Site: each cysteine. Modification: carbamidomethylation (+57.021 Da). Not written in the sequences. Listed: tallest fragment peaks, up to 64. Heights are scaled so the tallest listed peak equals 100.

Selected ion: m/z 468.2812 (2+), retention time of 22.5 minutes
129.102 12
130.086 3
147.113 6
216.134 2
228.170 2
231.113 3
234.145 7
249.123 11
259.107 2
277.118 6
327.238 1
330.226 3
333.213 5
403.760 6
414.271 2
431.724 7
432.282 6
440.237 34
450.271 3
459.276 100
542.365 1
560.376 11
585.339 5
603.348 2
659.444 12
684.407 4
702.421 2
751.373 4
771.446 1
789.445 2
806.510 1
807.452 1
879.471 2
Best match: EFVKVVSK - very strong, 99%
Error: -1.0 ppm
Share of listed intensity explained: 80%
Stretches of unproven order: none
Ions assigned: 129.102 is y(1)-H2O, 130.086 is y(1)-NH3, 147.113 is y(1), 216.134 is y(2)-H2O, 228.170 is int VK, 234.145 is y(2), 249.123 is a(2), 259.107 is b(2)-H2O, 277.118 is b(2), 327.238 is int VKV, 330.226 is y(6)^2+, 333.213 is y(3), 403.760 is y(7)^2+, 414.271 is y(4)-H2O, 432.282 is y(4), 459.276 is precursor-H2O^2+, 542.365 is y(5)-H2O, 560.376 is y(5), 585.339 is b(5)-H2O, 603.348 is b(5), 659.444 is y(6), 684.407 is b(6)-H2O, 702.421 is b(6), 771.446 is b(7)-H2O, 789.445 is b(7), 806.510 is y(7)

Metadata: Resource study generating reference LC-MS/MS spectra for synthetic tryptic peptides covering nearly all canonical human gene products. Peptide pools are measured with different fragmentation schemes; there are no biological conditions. Sample conditions: run type: standard. MS2 fragmentation method: HCD. The sample consists of synthetic peptides.